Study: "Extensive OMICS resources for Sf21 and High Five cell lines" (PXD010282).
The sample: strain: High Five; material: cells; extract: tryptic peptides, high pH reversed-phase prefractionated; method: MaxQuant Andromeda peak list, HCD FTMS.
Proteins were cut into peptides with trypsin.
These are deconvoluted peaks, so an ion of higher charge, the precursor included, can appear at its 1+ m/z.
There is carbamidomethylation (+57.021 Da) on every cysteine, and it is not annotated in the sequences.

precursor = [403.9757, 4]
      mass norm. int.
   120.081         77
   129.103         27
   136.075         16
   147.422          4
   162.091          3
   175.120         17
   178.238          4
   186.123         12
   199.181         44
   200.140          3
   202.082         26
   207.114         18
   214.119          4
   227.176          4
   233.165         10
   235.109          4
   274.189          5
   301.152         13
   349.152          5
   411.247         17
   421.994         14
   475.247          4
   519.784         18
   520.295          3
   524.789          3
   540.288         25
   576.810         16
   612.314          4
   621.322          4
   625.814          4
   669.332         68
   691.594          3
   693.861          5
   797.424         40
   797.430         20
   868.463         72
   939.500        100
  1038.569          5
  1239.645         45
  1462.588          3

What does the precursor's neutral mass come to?
In daltons, 1611.874, from (m/z − 1.00728) × 4.

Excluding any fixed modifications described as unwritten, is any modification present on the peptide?
No modifications to list.

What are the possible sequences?
IIFSNVAAKEEHVR
Estimated confidence: almost certain, 99%

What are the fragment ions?
120.08: immonium F, 175.12: y1, 186.12: int NV-28, 199.18: a2, 200.14: int AK, 202.08: int SN, 207.11: int FS-28, 214.12: int NV, 227.18: b2, 235.11: int FS, 274.19: y2, 301.15: int SNV, 349.15: int FSN, 411.25: y3, 519.78: y9(2+), 540.29: y4, 576.81: y10(2+), 669.33: y5, 693.86: y12(2+), 797.42: y6, 868.46: y7, 939.50: y8, 1038.57: y9, 1239.65: y11